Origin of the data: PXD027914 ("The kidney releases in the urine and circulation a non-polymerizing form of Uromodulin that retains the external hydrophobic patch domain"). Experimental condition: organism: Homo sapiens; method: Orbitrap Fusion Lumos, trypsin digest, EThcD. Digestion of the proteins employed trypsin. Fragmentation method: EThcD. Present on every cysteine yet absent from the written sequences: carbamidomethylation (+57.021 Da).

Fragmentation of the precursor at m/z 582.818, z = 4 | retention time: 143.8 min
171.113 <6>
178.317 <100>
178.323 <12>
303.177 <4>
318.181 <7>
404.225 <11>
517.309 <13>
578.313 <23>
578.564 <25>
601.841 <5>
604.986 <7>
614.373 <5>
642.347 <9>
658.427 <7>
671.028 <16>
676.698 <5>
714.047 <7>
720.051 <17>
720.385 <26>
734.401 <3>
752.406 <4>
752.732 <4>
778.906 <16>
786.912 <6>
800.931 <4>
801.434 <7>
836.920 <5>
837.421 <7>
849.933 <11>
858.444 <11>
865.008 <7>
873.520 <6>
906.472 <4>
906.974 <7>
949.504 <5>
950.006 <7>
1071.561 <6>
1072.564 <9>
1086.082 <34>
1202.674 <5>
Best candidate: GIFPLLDKVSDEPTADLLTQR
Match confidence: weak
Close rivals: GLFPLLDKVSDEPTADLLTQR (weak)
The sequence fits with Ile and with Leu.
Precursor neutral mass: 2327.243 Da
Peak identities for the first candidate: 171.113 -> b2+, 303.177 -> y2+, 318.181 -> b3+, 404.225 -> y3+, 517.309 -> y4+, 578.313 -> precursor-H2O++++, 578.564 -> precursor-NH3++++, 601.841 -> c11++, 614.373 -> z5+, 658.427 -> c6+, 671.028 -> y18+++, 720.051 -> y19+++, 720.385 -> y19+++ isotope, 752.406 -> z20+++, 778.906 -> z14++, 786.912 -> y14++, 800.931 -> c15++, 801.434 -> c15++ isotope, 849.933 -> b16++, 858.444 -> c16++, 906.472 -> b17++, 906.974 -> b17++ isotope, 949.504 -> z17++, 950.006 -> z17++ isotope, 1071.561 -> z19++, 1086.082 -> c20++, 1202.674 -> c11+